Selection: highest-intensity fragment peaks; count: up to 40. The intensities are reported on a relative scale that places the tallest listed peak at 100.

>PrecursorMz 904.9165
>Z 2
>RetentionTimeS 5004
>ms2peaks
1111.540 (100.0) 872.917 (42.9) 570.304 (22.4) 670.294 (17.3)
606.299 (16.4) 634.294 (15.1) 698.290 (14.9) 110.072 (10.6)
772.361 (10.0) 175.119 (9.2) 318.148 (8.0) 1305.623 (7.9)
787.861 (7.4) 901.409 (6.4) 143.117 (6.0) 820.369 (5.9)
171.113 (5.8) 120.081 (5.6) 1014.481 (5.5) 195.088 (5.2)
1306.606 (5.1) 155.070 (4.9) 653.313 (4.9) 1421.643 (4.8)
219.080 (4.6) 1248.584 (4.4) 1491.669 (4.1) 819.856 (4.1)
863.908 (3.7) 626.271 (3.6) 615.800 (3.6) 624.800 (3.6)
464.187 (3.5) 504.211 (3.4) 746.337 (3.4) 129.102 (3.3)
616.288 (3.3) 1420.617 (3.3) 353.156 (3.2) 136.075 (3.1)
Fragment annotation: y1 +R at 175.119 | y4 +TFF at 570.304 | y6 +SD at 772.361 | y7 +E at 901.409 | y8 +L at 1014.481 | y9 +P at 1111.540 | y10 +H at 1248.584 | y10^2+ at 624.800 | y11 +G at 1305.623 | y11^2+ at 653.313 | y13 +AD at 1491.669 | y13^2+ at 746.337 | y14^2+ +M(+15.99) at 819.856 | b2 +AV at 171.113 | b3 +M(+15.99) at 318.148 | b5 +AD at 504.211 | b7 +GH at 698.290 | y10-H2O^2+ at 615.800 | y10-NH3^2+ at 616.288 | y14-CH4SO^2+ at 787.861 | b7-CH4SO at 634.294 | a2 at 143.117 | a7 at 670.294 | precursor-CH4SO^2+ at 872.917 | int. GH at 195.088 | int. M(+15.99)A at 219.080 | immonium H at 110.072 | immonium F at 120.081
Assignment: AVM(+15.99)ADGHPLESDTFFR
Match confidence: very high, 99%
Calculated monoisotopic mass: 1807.8199 Da
Share of listed intensity explained: 85%
Cleavages seen: 10 of 15
Protein: Fascin-3 (FSCN3, Q9NQT6)
Position in protein: 325-340
Order taken from the database: A1-V2, A4-D5, S11-D12, T13-F15

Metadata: The biological source of the sample is Homo sapiens. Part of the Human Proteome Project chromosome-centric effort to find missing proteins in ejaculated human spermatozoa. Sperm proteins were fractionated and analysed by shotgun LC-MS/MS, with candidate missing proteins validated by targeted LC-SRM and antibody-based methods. The digesting enzyme was trypsin. MS2 fragmentation method: HCD.